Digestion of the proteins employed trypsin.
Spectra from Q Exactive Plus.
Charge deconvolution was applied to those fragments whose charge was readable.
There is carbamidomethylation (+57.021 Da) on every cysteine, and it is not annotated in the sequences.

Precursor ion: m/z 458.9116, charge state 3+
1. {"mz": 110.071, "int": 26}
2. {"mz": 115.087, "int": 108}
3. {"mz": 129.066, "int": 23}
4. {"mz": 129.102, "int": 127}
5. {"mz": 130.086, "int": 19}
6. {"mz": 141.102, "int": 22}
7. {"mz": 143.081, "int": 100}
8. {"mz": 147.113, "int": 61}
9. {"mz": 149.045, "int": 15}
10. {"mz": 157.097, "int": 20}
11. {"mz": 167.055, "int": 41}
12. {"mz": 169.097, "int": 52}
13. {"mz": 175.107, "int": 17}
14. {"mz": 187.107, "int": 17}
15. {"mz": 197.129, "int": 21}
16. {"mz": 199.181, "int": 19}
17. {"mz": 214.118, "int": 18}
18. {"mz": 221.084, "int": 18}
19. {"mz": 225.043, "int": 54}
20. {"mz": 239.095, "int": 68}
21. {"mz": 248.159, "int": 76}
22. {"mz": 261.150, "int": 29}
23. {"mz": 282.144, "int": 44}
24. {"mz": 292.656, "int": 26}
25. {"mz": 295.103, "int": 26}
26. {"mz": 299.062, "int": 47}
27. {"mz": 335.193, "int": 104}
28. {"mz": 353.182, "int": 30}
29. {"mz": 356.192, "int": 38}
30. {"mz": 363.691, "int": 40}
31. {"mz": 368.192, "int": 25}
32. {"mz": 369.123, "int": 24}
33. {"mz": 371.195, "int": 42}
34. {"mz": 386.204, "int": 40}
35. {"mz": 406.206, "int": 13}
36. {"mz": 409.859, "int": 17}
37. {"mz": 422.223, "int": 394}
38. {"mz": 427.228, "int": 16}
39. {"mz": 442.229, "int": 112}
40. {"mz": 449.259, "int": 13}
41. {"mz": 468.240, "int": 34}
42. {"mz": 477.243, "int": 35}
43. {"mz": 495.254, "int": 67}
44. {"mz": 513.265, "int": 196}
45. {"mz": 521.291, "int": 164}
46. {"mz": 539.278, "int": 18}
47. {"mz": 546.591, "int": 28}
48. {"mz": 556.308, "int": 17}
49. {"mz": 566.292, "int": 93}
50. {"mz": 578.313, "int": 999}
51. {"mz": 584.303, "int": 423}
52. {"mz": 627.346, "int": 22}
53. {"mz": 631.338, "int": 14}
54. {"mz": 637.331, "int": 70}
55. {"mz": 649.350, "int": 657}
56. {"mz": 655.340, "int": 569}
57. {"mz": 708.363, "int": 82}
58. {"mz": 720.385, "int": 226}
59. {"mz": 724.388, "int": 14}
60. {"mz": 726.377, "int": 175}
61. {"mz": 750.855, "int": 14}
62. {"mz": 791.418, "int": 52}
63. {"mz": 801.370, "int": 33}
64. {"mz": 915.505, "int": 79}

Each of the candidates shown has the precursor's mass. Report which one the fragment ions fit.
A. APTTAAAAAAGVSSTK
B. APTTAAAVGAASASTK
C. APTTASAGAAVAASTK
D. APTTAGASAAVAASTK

A (APTTAAAAAAGVSSTK).

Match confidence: 0.99
Labelled peaks:
578.313 → y6
649.350 → y7
655.340 → b8
584.303 → b7
422.223 → y4
720.385 → y8
513.265 → b6
726.377 → b9
521.291 → y5
129.102 → y1-H2O
442.229 → b5
115.087 → int. AA-CO
335.193 → y3
143.081 → int. AA
566.292 → b7-H2O
708.363 → b9-H2O
248.159 → y2
637.331 → b8-H2O
495.254 → b6-H2O
147.113 → y1
791.418 → y9
169.097 → b2
371.195 → b4
353.182 → b4-H2O
261.150 → y5^2
129.066 → int. AG
141.102 → a2
627.346 → a8
157.097 → int. GV
130.086 → y1-NH3
214.118 → int. AAA
187.107 → int. VS
556.308 → a7
631.338 → y7-H2O